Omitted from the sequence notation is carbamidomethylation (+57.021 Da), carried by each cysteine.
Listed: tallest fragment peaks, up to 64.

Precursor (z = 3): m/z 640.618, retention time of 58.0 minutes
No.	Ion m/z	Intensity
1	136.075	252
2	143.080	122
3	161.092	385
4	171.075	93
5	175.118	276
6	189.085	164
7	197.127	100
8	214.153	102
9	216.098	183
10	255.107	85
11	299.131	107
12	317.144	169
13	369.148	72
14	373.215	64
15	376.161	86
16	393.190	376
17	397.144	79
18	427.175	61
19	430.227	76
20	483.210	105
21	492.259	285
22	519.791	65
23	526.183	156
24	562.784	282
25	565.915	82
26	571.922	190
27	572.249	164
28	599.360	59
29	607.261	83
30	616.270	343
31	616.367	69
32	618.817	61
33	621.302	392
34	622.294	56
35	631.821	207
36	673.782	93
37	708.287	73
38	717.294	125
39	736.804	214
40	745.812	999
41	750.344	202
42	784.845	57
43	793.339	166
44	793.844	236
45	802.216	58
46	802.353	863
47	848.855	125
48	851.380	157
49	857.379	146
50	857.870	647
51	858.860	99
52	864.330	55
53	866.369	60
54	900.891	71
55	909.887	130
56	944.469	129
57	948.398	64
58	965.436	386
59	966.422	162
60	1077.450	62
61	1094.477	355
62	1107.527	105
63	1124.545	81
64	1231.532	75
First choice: TSQLGSDHENTEEVSMR - 0.99
Modified residues: none
Monoisotopic mass: 1918.8327 Da
Cleavages seen: 15 of 16
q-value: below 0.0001
Protein match: 12S rRNA N(4)-cytidine methyltransferase METTL15 (METTL15, A6NJ78)
Protein positions: 353-369
Species: Homo sapiens
Neutral mass: 1918.832 Da
Annotated peaks: 161.092 a2 | 171.075 b2-H2O | 175.118 y1 | 189.085 b2 | 216.098 internal SQ | 299.131 b3-H2O | 317.144 b3 | 376.161 y3-NH3 | 393.190 y3 | 397.144 internal GSDH | 430.227 b4 | 492.259 y4 | 607.261 y10-H2O^2+ | 616.270 y10^2+ | 621.302 y5 | 673.782 y11^2+ | 708.287 y12-H2O^2+ | 717.294 y12^2+ | 736.804 y13-H2O^2+ | 745.812 y13^2+ | 750.344 y6 | 793.339 y14-H2O^2+ | 793.844 y14-NH3^2+ | 802.353 y14^2+ | 851.380 y7 | 857.379 y15-H2O^2+ | 857.870 y15-NH3^2+ | 866.369 y15^2+ | 900.891 y16-H2O^2+ | 909.887 y16^2+ | 948.398 y8-NH3 | 965.436 y8 | 1077.450 y9-NH3 | 1094.477 y9 | 1231.532 y10

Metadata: Species in the dataset: Homo sapiens and Mus musculus. The proteins underwent trypsin digestion. Acquired on Q Exactive.